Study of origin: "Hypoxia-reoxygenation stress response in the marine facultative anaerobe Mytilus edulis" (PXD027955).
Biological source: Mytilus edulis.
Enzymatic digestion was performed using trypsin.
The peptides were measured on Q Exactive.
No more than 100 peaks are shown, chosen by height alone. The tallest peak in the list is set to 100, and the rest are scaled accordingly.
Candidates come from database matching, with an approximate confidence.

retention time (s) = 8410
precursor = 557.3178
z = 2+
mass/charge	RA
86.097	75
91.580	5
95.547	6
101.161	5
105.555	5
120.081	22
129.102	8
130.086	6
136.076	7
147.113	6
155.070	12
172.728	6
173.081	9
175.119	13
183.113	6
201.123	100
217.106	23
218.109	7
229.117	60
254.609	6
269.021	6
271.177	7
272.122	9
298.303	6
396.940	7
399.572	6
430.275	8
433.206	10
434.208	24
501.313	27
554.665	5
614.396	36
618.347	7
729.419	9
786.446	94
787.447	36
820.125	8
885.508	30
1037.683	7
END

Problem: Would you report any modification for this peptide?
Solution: No, there is none to report.

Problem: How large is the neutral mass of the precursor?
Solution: M = (m/z − 1.00728) × 2 = 1112.621 Da.

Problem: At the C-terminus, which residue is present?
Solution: Arginine, R.

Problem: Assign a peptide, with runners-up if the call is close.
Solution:
  DLVGDLAAAIR	firm

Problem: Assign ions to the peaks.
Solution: 86.097 is imm. L/I; 175.119 is y1; 201.123 is a2; 229.117 is b2; 271.177 is y2-NH3; 272.122 is int VGD; 430.275 is y4; 501.313 is y5; 614.396 is y6; 729.419 is y7; 786.446 is y8; 787.447 is y8 13C; 885.508 is y9

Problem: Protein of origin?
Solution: alpha-L-fucosidase (MEDL_12373, A0A8S3QPL8), residues 149 to 159.